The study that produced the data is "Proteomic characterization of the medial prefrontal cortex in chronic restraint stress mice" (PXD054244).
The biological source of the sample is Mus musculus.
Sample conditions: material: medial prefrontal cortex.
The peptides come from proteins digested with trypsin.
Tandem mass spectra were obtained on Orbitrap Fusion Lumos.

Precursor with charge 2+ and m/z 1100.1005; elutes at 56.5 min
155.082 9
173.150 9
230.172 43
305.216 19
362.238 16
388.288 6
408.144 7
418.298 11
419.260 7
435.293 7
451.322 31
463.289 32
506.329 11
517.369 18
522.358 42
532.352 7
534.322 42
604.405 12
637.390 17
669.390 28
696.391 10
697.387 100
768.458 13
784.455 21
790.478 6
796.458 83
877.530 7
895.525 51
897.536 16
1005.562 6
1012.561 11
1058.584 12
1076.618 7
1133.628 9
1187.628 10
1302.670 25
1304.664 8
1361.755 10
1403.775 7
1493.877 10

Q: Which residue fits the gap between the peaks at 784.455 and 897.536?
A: The separation is 113.081, consistent with leucine or isoleucine (L/I) at residue mass 113.084.

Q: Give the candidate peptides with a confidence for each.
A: (tmtpro)-GTAYVVYEDIFDAK(tmtpro) [99%]

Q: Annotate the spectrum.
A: y1 +K(tmtpro) (451.322) | y2 +A (522.358) | y3 +D (637.390) | y4 +F (784.455) | y5 +I (897.536) | y6 +D (1012.561) | y8 +YE (1304.664) | b1 +(tmtpro)-G (362.238) | b2 +T (463.289) | b3 +A (534.322) | b4 +Y (697.387) | b5 +V (796.458) | b6 +V (895.525) | b7 +Y (1058.584) | b8 +E (1187.628) | b9 +D (1302.670) | a2 (435.293) | a3 (506.329) | a4 (669.390) | a5 (768.458) | YED internal (408.144) | tag ion (305.216)

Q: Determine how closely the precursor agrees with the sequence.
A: Calculated m/z 1100.0951 implies an error of +4.9 ppm.

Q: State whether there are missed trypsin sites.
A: Zero missed sites.

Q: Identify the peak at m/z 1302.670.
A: m/z 1302.670: b9, the first 9 residues (GTAYVVYED), charge 1+.